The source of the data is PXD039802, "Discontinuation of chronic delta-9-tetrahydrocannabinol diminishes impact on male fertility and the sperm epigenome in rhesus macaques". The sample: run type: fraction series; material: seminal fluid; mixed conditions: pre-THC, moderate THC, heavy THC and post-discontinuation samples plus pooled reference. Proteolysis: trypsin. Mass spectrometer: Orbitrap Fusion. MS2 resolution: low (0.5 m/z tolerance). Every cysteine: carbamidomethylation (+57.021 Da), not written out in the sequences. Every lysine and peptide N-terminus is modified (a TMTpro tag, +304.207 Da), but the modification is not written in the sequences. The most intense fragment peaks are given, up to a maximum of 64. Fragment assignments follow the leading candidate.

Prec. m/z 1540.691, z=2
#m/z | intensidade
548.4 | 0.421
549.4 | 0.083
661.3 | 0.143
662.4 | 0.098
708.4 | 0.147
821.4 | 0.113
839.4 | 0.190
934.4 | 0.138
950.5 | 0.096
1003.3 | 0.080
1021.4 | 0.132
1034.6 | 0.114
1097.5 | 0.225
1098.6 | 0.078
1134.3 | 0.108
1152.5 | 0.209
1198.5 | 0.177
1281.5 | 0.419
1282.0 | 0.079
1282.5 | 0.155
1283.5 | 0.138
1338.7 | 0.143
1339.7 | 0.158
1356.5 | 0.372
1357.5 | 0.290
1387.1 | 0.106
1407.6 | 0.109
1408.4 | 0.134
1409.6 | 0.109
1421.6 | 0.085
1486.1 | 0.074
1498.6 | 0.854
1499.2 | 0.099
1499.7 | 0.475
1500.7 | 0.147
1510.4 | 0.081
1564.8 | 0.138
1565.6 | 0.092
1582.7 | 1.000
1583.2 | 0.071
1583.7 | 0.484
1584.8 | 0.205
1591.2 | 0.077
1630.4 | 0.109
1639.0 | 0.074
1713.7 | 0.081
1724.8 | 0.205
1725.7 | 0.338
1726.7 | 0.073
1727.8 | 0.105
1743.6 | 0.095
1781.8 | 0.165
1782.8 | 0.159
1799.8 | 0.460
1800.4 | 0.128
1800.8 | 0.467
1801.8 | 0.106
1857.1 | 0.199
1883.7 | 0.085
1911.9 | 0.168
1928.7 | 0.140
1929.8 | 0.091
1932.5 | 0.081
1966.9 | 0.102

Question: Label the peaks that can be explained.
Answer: y2+ 548.4 | y3+ 708.4 | y4+ 839.4 | y6+ 1097.5 | y7+ 1198.5 | y9+ 1356.5 | y11+ 1582.7 | y13+ 1799.8 | y14+ 1928.7 | b3+ 661.3 | b5+ 934.4 | b6+ 1021.4 | b7+ 1152.5 | b8+ 1281.5 | b10+ 1498.6 | b12+ 1724.8 | b13+ 1781.8 | y5-H2O+ 950.5 | y9-NH3+ 1339.7 | y12-NH3+ 1725.7 | b4+ or y4-H2O+ 821.4 | b9+ or y9-H2O+ 1338.7 | y2+ isotope 549.4 | y6+ isotope 1098.6 | y9+ isotope 1357.5 | y12-NH3+ isotope 1726.7 | y14+ isotope 1929.8

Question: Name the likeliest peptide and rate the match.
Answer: CPVCLSMEGCPEGTTEEMCPK - 0.99

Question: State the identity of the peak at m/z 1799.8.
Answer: The peak at m/z 1799.8 belongs to y13+, i.e. the last 13 residues (GCPEGTTEEMCPK), charge 1+.

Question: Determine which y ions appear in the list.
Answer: y2, y3, y4, y6, y7, y9, y11, y13 and y14.

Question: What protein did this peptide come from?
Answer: CD177 molecule (CD177, F7H098), residues 157 to 177; number of other genes with the same peptide: 1.

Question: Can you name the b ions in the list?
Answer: b3, b5, b6, b7, b8, b10, b12 and b13.